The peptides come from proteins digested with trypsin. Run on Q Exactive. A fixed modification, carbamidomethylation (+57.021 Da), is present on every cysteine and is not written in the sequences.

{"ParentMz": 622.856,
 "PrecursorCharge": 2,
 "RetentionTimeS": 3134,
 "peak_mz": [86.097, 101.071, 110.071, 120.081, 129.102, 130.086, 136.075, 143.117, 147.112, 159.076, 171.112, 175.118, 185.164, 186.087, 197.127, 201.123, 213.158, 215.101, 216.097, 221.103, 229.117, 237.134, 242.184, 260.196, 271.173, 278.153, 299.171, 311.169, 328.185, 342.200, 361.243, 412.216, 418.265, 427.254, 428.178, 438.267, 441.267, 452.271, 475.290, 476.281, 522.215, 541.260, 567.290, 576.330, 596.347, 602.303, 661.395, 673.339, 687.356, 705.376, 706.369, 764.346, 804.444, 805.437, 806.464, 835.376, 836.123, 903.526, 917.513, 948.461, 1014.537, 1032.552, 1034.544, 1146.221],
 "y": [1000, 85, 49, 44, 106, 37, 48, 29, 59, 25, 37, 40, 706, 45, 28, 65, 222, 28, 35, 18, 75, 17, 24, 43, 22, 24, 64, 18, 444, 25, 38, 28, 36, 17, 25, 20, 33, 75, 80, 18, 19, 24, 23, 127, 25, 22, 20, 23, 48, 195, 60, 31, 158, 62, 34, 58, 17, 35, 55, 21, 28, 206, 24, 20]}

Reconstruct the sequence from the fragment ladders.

Precursor at m/z 622.856 and 2+, hence neutral mass 1243.697 Da.

The y series goes from the C-terminus, and its starting value is water plus a proton (19.018):
y1 147.112: +128.094 = K
y2 260.196: +113.084 = L/I
y3 361.243: +101.047 = T
y4 418.265: +57.022 = G
y5 475.290: +57.025 = G
y6 576.330: +101.040 = T
y7 705.376: +129.046 = E
y8 804.444: +99.068 = V
y10 1032.552: +228.108 = possibly D + L/I, or E + V, or M + P (order not shown)
Spacing between the final y ion and MH+: 212.15 = possibly L/I + V (order not shown)

b ladder as read from the N-terminus, with a proton (1.007) as the base:
b2 213.158: +212.151 = possibly L/I + V (order not shown)
b3 328.185: +115.027 = D
b4 441.267: +113.082 = L/I

The steps fix <gap 212.151>DLVETGGTLK, where a mass stands for residues that they leave open. L = Leu or Ile.

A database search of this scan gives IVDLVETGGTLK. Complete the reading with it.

IV weighs 212.152, for the gap of 212.151.
Whole peptide: calculated 1243.702 Da, measured 1243.697.

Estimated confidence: very high
Peak assignments:
86.097 → Imm-L/I
185.164 → a2
328.185 → b3
213.158 → b2
1032.552 → y10
705.376 → y7
804.444 → y8
576.330 → y6
129.102 → y1-H2O
475.290 → y5
229.117 → int DL
201.123 → int DL-CO
147.112 → y1
687.356 → y7-H2O
260.196 → y2
361.243 → y3
130.086 → y1-NH3
418.265 → y4
216.097 → int TGG
441.267 → b4
215.101 → int VD
1014.537 → y10-H2O
342.200 → int LVE
159.076 → int TG
242.184 → y2-H2O
427.254 → int VDLV